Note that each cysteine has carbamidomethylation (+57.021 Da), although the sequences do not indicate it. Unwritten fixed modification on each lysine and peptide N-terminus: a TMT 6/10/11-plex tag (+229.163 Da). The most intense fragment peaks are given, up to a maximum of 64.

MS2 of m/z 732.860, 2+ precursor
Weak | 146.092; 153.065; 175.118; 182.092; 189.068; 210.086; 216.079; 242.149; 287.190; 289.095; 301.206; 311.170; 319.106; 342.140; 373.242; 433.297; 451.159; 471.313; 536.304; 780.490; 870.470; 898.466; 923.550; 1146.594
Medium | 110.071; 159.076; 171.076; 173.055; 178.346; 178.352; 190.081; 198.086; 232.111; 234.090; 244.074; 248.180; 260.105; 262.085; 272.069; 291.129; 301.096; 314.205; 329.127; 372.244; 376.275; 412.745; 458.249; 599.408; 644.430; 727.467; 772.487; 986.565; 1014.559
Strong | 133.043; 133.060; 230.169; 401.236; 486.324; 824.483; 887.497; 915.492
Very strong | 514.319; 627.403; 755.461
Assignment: GNLLQCVCTGN
Estimated confidence: 0.99
Other contenders: none
Mods: only the fixed ones; Chemical formula: C56[13C]4H102N17[15N]O20S2; Theoretical neutral mass: 1463.7064 Da; Share of listed intensity explained: 75%; Cleavages seen: 10 of 10; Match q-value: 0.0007; Protein match: Fibronectin (Fn1, P11276); Precursor neutral mass: 1463.705 Da; Termini: one end was not made by the enzyme; Order taken from the database: none
Ion assignments: y1 at 133.060; y2 at 190.081; y3 at 291.129; y4 at 451.159; b1 at 287.190; b2 at 401.236; b3 at 514.319; b4 at 627.403; b5 at 755.461; b6 at 915.492; b7 at 1014.559; y2-NH3 at 173.055; b6-NH3 at 898.466; a2 at 373.242; a3 at 486.324; a4 at 599.408; a5 at 727.467; a6 at 887.497; a7 at 986.565; int(TG) at 159.076; int(CV-CO) at 232.111; int(CT-CO) at 234.090; int(LQ) at 242.149; int(CT-H2O) at 244.074; int(CV) at 260.105; int(CT) at 262.085; int(QC) at 289.095; int(CTG-H2O) at 301.096; int(CTG) at 319.106; imm C(cam) at 133.043; whole tag at 230.169

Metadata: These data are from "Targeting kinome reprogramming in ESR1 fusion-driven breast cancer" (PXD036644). Species in the dataset: Homo sapiens and Mus musculus. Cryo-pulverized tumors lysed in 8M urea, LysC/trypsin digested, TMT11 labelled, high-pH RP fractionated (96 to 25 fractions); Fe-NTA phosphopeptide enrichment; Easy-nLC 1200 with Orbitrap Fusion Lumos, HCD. Sample details: material: patient-derived xenograft tumor; clinical group: ER-positive breast cancer; fraction: 05. Proteins were cut into peptides with trypsin. Precursors were fragmented using HCD.